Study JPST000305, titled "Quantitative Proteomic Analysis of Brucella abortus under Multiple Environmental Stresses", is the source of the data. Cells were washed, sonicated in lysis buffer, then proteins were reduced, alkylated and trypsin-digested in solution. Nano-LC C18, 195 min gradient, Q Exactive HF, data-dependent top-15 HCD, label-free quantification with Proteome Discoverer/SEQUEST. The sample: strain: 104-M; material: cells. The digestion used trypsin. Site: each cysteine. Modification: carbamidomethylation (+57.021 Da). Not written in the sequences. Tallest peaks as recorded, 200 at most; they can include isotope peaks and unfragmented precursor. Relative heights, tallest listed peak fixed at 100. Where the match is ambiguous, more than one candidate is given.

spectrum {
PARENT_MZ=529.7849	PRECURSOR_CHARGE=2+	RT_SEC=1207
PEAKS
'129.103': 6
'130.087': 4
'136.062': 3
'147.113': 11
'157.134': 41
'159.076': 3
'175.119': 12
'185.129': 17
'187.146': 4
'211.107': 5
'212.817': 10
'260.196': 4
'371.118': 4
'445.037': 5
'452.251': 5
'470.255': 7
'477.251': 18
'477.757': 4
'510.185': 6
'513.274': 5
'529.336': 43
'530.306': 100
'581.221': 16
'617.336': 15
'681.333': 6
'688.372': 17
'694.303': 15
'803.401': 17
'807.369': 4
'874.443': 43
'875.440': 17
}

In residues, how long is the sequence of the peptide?
It has 11 residues.

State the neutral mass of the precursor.
The value is 1057.555 Da, the product of (m/z − 1.00728) and 2.

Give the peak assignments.
| m/z | ion |
|---|---|
| 157.134 | a2 |
| 159.076 | int AS |
| 175.119 | y1 |
| 185.129 | b2 |
| 513.274 | y5-NH3 |
| 617.336 | y6 |
| 688.372 | y7 |
| 803.401 | y8 |
| 874.443 | y9 |
| 875.440 | y9 13C |

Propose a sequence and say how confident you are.
AIADASGAQVR
Estimated confidence: 0.99

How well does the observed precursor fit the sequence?
m/z calculated: 529.7831. Resulting error: +3.4 ppm.